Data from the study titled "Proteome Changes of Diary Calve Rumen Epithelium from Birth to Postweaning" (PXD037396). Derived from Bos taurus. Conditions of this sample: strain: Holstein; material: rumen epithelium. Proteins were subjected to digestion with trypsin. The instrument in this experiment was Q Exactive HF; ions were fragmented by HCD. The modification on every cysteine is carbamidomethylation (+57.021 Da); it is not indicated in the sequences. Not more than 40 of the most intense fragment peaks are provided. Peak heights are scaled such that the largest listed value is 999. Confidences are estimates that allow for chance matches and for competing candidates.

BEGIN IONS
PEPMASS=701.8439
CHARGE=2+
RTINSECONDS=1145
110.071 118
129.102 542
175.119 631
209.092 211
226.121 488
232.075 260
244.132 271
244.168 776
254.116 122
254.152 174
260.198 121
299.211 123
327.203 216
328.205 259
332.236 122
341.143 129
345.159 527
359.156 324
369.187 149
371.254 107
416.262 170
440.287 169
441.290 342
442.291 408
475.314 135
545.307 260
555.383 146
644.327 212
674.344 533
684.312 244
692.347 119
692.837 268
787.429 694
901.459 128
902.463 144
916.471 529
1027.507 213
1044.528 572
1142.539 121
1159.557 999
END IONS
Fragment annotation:
* 1159.557 = y9
* 787.429 = y6
* 175.119 = y1
* 1044.528 = y8
* 674.344 = y5
* 916.471 = y7
* 226.121 = b2-H2O
* 359.156 = b3
* 244.132 = b2
* 692.837 = prec-H2O²⁺
* 545.307 = y4
* 1027.507 = y8-NH3
* 644.327 = y10²⁺
* 416.262 = y3
* 341.143 = b3-H2O
* 1142.539 = y9-NH3
Top hit: DKDQEIEELQR
Probability correct: 0.99
PTMs: none; Elemental formula: C57H95N17O24; Intensity explained: 53%; Bonds covered: 9 of 10; Protein match: Periplakin (PPL, F1N2K8); Location: 1743-1753; Precursor neutral mass: 1401.673 Da; Stretches of unproven order: L9-Q10